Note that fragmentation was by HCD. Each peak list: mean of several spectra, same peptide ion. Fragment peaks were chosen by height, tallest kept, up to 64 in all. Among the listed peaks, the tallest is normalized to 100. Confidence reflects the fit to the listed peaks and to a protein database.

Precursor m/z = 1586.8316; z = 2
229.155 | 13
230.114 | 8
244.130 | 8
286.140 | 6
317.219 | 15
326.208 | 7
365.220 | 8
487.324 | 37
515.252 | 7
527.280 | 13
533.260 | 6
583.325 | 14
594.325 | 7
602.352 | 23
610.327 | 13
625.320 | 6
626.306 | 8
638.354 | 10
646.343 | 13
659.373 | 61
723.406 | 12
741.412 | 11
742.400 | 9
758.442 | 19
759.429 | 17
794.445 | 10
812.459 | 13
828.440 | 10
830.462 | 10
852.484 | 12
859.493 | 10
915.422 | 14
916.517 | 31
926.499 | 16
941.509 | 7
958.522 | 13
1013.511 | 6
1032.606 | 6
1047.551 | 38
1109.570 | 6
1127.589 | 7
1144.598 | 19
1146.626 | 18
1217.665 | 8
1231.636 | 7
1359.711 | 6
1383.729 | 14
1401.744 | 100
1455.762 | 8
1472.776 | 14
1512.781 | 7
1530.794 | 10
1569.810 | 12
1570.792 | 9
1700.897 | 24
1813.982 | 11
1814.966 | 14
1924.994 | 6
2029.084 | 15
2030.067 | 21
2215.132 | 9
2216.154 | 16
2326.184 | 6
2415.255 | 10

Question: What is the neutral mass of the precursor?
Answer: Computed: 3171.649 Da. Method: (m/z − 1.00728) × 2.

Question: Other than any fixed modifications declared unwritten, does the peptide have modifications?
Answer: Affirmative: deamidation on N26.

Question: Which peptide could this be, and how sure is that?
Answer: TTTTQLLAQWSQLLGEPSAVMGTVGN(deam)GLLGK (secure, 99%)

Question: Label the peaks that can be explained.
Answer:
317.219,y3
487.324,y5
602.352,y6
659.373,y7
758.442,y8
859.493,y9
916.517,y10
1047.551,y11
1146.626,y12
1217.665,y13
1401.744,y15
1530.794,y16
1700.897,y18
1813.982,y19
2029.084,y21
2215.132,y22
533.260,b5
646.343,b6
759.429,b7
830.462,b8
958.522,b9
1144.598,b10
1231.636,b11
1359.711,b12
1472.776,b13
2415.255,b23
1383.729,y15-H2O
1512.781,y16-H2O
1569.810,y17-H2O
1570.792,y17-NH3
1924.994,y20-NH3
2326.184,y23-NH3
286.140,b3-H2O
515.252,b5-H2O
741.412,b7-H2O
742.400,b7-NH3
812.459,b8-H2O
941.509,b9-NH3
1127.589,b10-NH3
1455.762,b13-NH3
230.114,internal TQ
1814.966,y19 iso1
2030.067,y21 iso1
2216.154,y22 iso1